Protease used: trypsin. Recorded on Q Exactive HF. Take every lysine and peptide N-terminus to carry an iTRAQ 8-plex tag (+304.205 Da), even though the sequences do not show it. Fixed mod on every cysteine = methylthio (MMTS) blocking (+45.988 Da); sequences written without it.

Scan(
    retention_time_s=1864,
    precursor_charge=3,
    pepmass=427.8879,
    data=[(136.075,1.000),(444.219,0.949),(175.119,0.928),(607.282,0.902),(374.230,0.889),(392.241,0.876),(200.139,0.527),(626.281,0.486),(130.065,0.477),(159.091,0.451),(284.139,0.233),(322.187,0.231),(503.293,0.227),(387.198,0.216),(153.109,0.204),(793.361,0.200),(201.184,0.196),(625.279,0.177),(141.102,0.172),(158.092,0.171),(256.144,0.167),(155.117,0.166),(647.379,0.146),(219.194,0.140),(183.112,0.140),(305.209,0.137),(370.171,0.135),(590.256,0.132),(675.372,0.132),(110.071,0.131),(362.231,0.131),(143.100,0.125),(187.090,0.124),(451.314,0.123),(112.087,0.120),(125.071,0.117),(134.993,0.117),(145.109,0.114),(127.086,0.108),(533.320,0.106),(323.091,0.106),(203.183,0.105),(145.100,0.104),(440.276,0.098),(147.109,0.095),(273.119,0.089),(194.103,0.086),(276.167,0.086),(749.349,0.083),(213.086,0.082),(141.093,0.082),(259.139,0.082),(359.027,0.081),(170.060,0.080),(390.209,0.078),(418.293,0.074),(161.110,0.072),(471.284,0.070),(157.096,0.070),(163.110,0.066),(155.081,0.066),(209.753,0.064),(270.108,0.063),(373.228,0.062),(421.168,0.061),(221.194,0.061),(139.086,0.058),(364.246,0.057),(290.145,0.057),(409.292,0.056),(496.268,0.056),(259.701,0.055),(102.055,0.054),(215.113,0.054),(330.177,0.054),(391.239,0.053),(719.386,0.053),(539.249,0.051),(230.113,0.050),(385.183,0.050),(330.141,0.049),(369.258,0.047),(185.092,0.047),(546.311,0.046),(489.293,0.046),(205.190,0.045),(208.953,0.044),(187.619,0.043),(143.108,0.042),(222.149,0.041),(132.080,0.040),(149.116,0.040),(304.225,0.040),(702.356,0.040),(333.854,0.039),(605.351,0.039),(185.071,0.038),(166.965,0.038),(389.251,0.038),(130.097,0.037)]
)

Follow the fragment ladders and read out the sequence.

Precursor m/z = 427.8879, charge = 3+, neutral mass = 1280.642 Da.

y ladder, read from the C-terminal end, beginning with water plus a proton (19.018):
y1 175.119: +156.101 = R
y2 290.145: +115.026 = D
y3 387.198: +97.053 = P
y4 444.219: +57.021 = G
y5 607.282: +163.063 = Y
y6 793.361: +186.079 = W
How far from the last y ion to MH+? 488.29 = a gap that may be P + S, after taking off the terminal +304.21 (this step gives no order)

b ions in order from the N-terminus, measured from a proton (1.007):
b1 392.241: +391.234 = S with the terminal +304.21
b2 489.293: +97.052 = P
b3 675.372: +186.079 = W

This spectrum was matched to SPWYGPDR, which has a computed mass of 1280.646 Da.

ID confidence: 0.99
Peak labels: {"immonium R-NH3": 112.087, "int(GP-CO)": 127.086, "immonium Y": 136.075, "int(GP)": 155.081, "y(1)-NH3": 158.092, "immonium W": 159.091, "y(1)": 175.119, "int(PD-CO)": 185.092, "y(3)^2+": 194.103, "int(PD)": 213.086, "int(PW-CO)": 256.144, "int(GPD)": 270.108, "y(2)-NH3": 273.119, "int(PW)": 284.139, "y(2)": 290.145, "whole tag": 305.209, "a(1)": 364.246, "y(3)-NH3": 370.171, "y(3)": 387.198, "b(1)": 392.241, "y(4)": 444.219, "b(2)-H2O": 471.284, "b(2)": 489.293, "y(5)-NH3": 590.256, "y(5)": 607.282, "a(3)": 647.379, "b(3)": 675.372, "y(6)": 793.361}